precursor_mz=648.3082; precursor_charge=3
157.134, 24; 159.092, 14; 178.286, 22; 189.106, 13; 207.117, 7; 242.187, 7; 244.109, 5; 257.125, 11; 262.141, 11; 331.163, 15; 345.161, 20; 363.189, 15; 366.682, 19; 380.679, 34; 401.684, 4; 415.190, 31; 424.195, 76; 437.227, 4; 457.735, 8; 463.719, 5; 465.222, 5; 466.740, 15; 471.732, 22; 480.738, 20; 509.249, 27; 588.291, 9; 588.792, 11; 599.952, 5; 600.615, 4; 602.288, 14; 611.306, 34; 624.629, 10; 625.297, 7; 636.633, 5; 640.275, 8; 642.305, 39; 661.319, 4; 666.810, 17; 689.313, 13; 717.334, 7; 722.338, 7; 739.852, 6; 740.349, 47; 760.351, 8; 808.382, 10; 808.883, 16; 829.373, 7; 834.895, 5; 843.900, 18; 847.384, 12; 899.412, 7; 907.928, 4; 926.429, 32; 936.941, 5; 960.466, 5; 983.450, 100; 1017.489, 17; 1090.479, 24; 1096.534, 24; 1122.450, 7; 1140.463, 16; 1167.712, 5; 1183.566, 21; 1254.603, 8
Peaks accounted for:
262.141 y2 +DK
363.189 y3 +T
611.306 y5 +TF
740.349 y6 +E
926.429 y7 +W
463.719 y7^2+
983.450 y8 +G
1096.534 y9 +L
1183.566 y10 +S
1254.603 y11 +A
739.852 y13^2+ +SH
808.382 y14^2+ +H
843.900 y15^2+ +A
907.928 y16^2+ +Q
624.629 y17^3+ +G
257.125 b3 +AGQ
465.222 b5 +AH
689.313 b7 +SH
345.161 b7^2+
760.351 b8 +A
380.679 b8^2+
847.384 b9 +S
424.195 b9^2+
960.466 b10 +L
480.738 b10^2+
1017.489 b11 +G
509.249 b11^2+
602.288 b12^2+ +W
666.810 b13^2+ +E
717.334 b14^2+ +T
722.338 y6-18
834.895 y15-18^2+
899.412 y16-17^2+
829.373 b9-18
415.190 b9-18^2+
471.732 b10-18^2+
437.227 a5
661.319 a7
642.305 p-18^3+
244.109 int GW
159.092 imm. W
808.883 y14^2+ iso1
What it could be: {"AGQAHSHASLGWETFTDK": "99%"}
Mods: none; Calculated mass: 1941.8969 Da; Bond coverage: 15 of 17; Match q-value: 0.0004; From protein: Uracil-DNA glycosylase (ung, Q8X444); Observed mass: 1941.903 Da; Order taken from the database: S6-H7, D17-K18

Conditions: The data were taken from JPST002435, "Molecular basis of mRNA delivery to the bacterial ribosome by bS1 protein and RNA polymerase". This sample is of Escherichia coli origin. Digest: trypsin. Setup: Orbitrap Fusion Lumos, HCD.